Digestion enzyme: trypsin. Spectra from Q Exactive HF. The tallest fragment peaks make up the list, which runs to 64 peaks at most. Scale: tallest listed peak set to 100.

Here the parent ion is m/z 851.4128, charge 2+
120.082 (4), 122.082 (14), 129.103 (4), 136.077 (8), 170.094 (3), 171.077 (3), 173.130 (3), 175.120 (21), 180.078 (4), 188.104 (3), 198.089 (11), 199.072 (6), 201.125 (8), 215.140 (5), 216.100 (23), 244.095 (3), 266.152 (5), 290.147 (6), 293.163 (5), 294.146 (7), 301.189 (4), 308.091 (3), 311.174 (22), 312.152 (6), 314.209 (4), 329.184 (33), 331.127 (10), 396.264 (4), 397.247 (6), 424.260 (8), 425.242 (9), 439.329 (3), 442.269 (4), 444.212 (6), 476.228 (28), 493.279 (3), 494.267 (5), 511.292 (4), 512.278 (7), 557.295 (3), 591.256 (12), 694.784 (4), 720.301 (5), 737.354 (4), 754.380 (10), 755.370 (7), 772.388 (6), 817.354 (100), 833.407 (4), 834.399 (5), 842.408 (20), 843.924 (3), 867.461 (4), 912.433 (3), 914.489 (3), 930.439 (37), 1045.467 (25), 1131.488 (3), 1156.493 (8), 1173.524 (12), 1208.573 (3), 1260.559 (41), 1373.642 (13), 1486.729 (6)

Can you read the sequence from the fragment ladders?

The 2+ precursor at m/z 851.4128 corresponds to a neutral mass of 1700.811 Da.

y ladder from the C-terminus, baseline water + proton = 19.018:
y1 175.120: +156.102 = R
y2 290.147: +115.027 = D
y3 476.228: +186.081 = W
y4 591.256: +115.028 = D
y5 720.301: +129.045 = E
y6 817.354: +97.053 = P
y7 930.439: +113.085 = L/I
y8 1045.467: +115.028 = D
y9 1173.524: +128.057 = Q
y10 1260.559: +87.035 = S
y11 1373.642: +113.083 = L/I
y12 1486.729: +113.087 = L/I
Step from the final y ion to the whole peptide (MH+): 215.09 = maybe N + T, or Q + S; order not shown

Beginning at a proton (1.007), read the b ions from the N-terminus:
b2 216.100: +215.093 = maybe N + T, or Q + S; order not shown
b3 329.184: +113.084 = L/I
b4 442.269: +113.085 = L/I
b ion 772.388: +330.119 = a gap, left open

These steps get as far as [215.093]LLSQDLPEDWDR, leaving the gaps open. L = Leu or Ile.

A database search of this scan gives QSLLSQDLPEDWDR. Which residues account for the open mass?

QS weighs 215.091, for the gap of 215.093.
Its calculated mass is 1700.801 Da, and the precursor gives 1700.811.

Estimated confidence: 99%
Peaks accounted for: 173.130 -> int. SL-CO; 175.120 -> y1; 188.104 -> a2; 198.089 -> b2-H2O; 199.072 -> b2-NH3; 201.125 -> int. SL; 216.100 -> b2; 244.095 -> int. QD; 290.147 -> y2; 301.189 -> a3; 311.174 -> b3-H2O; 314.209 -> int. SLL; 329.184 -> b3; 331.127 -> int. SQD; 424.260 -> b4-H2O; 425.242 -> b4-NH3; 442.269 -> b4; 444.212 -> int. LSQD; 476.228 -> y3; 511.292 -> b5-H2O; 512.278 -> b5-NH3; 591.256 -> y4; 720.301 -> y5; 754.380 -> b7-H2O; 772.388 -> b7; 817.354 -> y6; 842.408 -> precursor-H2O 2+; 867.461 -> b8-H2O; 912.433 -> y7-H2O; 930.439 -> y7; 1045.467 -> y8; 1156.493 -> y9-NH3; 1173.524 -> y9; 1260.559 -> y10; 1373.642 -> y11; 1486.729 -> y12